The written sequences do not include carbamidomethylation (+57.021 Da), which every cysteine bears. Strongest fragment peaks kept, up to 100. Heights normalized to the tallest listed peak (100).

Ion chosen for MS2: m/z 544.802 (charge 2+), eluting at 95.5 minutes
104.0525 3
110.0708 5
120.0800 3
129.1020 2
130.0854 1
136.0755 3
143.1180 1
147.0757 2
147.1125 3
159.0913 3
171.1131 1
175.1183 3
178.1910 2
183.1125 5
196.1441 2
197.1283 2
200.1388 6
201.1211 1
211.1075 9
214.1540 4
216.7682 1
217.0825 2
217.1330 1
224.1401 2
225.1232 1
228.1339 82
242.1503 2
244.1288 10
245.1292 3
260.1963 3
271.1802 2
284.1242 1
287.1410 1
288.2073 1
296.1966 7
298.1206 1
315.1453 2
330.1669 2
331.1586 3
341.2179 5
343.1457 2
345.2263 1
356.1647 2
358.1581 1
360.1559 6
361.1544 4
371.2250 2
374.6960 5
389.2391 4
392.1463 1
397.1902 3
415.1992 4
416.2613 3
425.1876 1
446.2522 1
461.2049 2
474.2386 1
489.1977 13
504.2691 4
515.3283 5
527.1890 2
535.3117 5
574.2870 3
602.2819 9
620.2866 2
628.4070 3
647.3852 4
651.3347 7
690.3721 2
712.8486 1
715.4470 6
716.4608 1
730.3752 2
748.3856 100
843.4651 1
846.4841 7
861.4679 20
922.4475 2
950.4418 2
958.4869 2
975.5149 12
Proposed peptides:
#1 INIPFDELK [99%]
Modified residues: none | Elemental formula: C51H81N11O15 | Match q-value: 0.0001 | Protein's organism: Homo sapiens | Observed mass: 1087.589 Da
Fragment ions:
imm(F): 120.0800
y1-18: 129.1020
y1-17: 130.0854
y1: 147.1125
a2: 200.1388
b2-17: 211.1075
PF-28 internal: 217.1330
b2: 228.1339
PF internal: 245.1292
y2: 260.1963
b3: 341.2179
DEL internal: 358.1581
PFD internal: 360.1559
y3-18: 371.2250
y6^2: 374.6960
y3: 389.2391
FDE internal: 392.1463
PFDE internal: 489.1977
y4: 504.2691
PFDEL internal: 602.2819
y5: 651.3347
y6-18: 730.3752
y6: 748.3856
y7-18: 843.4651
y7: 861.4679
y8-17: 958.4869
y8: 975.5149

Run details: Species sampled: Homo sapiens. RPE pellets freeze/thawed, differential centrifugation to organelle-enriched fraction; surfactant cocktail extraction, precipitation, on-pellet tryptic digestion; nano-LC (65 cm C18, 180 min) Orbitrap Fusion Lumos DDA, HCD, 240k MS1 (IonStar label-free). Protein cleavage by trypsin. Instrument of acquisition: Orbitrap Fusion Lumos.